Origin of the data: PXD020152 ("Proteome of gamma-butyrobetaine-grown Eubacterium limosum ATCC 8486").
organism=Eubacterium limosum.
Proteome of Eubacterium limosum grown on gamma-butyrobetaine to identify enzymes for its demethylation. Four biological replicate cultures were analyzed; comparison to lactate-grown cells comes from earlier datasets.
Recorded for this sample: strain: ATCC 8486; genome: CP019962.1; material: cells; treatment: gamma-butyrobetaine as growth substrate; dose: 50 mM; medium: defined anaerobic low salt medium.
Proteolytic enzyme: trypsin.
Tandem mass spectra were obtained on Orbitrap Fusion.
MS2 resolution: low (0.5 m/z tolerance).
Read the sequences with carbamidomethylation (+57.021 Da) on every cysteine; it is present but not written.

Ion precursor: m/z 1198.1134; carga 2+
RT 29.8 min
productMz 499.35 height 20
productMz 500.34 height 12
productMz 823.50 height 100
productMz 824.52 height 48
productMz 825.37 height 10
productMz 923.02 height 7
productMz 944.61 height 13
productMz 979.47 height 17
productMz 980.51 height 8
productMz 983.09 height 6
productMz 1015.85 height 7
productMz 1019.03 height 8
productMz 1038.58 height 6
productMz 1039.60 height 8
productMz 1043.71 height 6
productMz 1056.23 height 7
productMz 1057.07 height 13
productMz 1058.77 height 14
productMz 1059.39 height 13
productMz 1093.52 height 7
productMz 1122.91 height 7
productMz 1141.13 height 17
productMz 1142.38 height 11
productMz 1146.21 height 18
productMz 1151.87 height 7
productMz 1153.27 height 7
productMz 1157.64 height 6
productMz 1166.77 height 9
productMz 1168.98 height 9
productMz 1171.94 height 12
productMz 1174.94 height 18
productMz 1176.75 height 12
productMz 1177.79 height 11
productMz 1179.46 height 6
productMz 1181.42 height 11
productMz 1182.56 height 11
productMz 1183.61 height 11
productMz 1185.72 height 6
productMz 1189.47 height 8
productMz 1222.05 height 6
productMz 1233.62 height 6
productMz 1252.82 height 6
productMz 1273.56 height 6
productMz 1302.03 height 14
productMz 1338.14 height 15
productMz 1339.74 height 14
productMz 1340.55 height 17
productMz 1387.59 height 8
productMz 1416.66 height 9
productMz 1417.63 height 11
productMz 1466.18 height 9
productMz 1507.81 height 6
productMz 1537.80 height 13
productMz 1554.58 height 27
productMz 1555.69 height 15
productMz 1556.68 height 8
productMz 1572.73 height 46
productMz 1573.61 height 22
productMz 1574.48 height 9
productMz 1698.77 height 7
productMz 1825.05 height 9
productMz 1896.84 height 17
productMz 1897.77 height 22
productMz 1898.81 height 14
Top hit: GAGVQGTQNGSVSCIGVPAGVPGGIR
Reliability: 0.90
PTMs: only the fixed ones | Chemical formula: C99H167N33O34S | Precursor error: +2.0 ppm | Backbone bonds with an ion: 7 of 25 | Organism: Eubacterium limosum | Order not shown by the fragments: G1-V4, Q5-T7, Q8-V12, C14-I15, G16-V17, P18-V21, P22-R26
Fragment matches: y5 (499.35), y9 (823.50), y9 isotope (824.52), y11 (979.47), y11 isotope (980.51), y21-H2O^2 (983.09), b12-H2O (1038.58), b12-NH3 (1039.60), y22^2 (1056.23), y13 (1252.82), y14 (1339.74), b15 (1416.66), y16-H2O (1507.81), b17 (1572.73), b17 isotope (1573.61), y19 (1825.05), b21 (1896.84), b21 isotope (1897.77)